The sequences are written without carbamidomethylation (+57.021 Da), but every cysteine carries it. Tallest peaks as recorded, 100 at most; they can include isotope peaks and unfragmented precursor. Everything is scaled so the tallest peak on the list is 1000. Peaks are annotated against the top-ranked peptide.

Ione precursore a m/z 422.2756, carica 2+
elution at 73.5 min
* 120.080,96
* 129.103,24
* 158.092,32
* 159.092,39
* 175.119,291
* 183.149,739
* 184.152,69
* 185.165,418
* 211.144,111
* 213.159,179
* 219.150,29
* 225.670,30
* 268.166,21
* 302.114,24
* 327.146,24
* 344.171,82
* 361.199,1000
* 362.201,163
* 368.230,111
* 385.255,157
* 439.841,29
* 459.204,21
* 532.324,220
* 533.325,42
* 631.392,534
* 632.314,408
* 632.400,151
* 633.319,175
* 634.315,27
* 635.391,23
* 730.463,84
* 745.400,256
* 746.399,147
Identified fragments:
int. PI-CO	183.149
y5	631.392
a2	185.165
y1	175.119
y4	532.324
b2	213.159
y3	385.255
y5 iso1	632.400
y3-NH3	368.230
int. PI	211.144
F immonium	120.080
y6	730.463
int. PI-CO iso1	184.152
y4 iso1	533.325
y1-NH3	158.092
Candidate peptides:
  LVVFPIR, very high, 99%
Chemical formula: C42H70N10O8
Calculated mass: 842.5378 Da
Bonds covered: 5 of 6
Protein's organism: Solanum lycopersicum
Precursor neutral mass: 842.537 Da

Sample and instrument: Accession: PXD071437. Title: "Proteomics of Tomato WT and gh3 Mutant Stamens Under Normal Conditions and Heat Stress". Sample source (organism): Solanum lycopersicum. Proteomes of tomato Micro-Tom wild type and gh3 mutant stamens are compared. Stamens from 10 mm buds were sampled under normal conditions and after 5 days of heat stress. The design tests genotype and heat effects. The digesting enzyme was trypsin. Analysis was carried out on Q Exactive.